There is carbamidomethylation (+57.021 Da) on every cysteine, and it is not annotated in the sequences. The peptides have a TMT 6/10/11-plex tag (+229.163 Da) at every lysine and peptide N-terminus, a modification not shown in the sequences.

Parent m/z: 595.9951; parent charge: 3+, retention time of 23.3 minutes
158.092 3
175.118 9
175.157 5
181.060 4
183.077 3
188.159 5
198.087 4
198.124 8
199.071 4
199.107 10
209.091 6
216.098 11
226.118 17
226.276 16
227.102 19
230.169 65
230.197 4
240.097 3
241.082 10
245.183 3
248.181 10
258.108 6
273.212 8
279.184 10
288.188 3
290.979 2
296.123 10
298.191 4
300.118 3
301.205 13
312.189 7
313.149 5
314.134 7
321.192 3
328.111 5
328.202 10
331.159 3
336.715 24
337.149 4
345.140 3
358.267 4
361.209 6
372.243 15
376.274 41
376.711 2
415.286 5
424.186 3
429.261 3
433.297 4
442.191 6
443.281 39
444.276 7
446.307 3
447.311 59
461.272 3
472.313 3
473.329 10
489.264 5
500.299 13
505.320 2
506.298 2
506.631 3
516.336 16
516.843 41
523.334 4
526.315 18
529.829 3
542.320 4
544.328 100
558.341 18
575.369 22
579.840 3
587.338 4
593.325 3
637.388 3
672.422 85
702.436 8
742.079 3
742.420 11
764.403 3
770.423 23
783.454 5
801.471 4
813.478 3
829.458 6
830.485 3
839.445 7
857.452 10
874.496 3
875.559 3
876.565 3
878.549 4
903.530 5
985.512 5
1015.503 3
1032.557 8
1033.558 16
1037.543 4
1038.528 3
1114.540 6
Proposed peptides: {"AAATPESQEPQAK": "99%"}
Modified residues: only the fixed ones; Monoisotopic mass: 1784.9674 Da; Explained intensity: 67%; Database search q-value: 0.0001; Species: Homo sapiens; Neutral mass: 1784.963 Da
Fragment matches:
376.274  y1
447.311  y2
575.369  y3
288.188  y3^2
672.422  y4
336.715  y4^2
801.471  y5
301.205  b1
372.243  b2
443.281  b3
544.328  b4
770.423  b6
857.452  b7
985.512  b8
558.341  y3-NH3
328.202  y4-NH3^2
783.454  y5-H2O
526.315  b4-H2O
839.445  b7-H2O
273.212  a1
415.286  a3
516.336  a4
829.458  a7
198.087  internal-SQ-H2O
198.124  internal-PQ-CO
199.107  internal-TP
209.091  internal-PE-H2O
216.098  internal-SQ
226.118  internal-PQ
227.102  internal-PE
240.097  internal-QE-H2O
258.108  internal-QE
296.123  internal-PES-H2O
314.134  internal-PES
345.140  internal-ESQ
442.191  internal-PESQ
230.169  cleaved tag

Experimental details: The sample material stems from Homo sapiens. Conditions of this sample: strain: SaOS-2; material: osteosarcoma cells; tmt mix: MST4 overexpression and empty vector control, three replicates each. The protease here was trypsin. Recorded with HCD fragmentation (instrument: Orbitrap Fusion).